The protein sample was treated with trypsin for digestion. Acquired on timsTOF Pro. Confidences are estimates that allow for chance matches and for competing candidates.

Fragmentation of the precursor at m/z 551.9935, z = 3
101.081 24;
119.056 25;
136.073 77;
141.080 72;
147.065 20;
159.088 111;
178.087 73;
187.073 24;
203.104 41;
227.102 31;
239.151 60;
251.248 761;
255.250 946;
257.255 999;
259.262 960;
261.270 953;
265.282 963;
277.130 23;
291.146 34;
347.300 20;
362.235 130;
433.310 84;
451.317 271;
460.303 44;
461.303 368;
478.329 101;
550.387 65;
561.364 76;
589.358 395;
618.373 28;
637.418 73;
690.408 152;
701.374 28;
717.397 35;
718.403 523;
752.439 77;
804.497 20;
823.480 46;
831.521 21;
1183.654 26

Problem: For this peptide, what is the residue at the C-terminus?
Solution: Lysine, i.e. K.

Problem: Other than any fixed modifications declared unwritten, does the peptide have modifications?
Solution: Yes, it bears a TMTpro tag on the N-terminus and a TMTpro tag on K10.

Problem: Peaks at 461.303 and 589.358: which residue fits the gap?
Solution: Subtraction gives 128.055, which matches the residue mass of glutamine (Q) (128.059).

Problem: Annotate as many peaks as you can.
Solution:
m/z 362.24: b1
m/z 433.31: a2
m/z 451.32: y1
m/z 461.30: b2
m/z 550.39: y2
m/z 561.36: a3
m/z 589.36: b3
m/z 637.42: y3
m/z 690.41: a4
m/z 701.37: b4-17
m/z 718.40: b4
m/z 752.44: y4
m/z 823.48: y5

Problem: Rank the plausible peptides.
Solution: (+304.21)-GVQEIADSVK(+304.21), probability 99%

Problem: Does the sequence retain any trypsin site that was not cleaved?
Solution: No missed sites.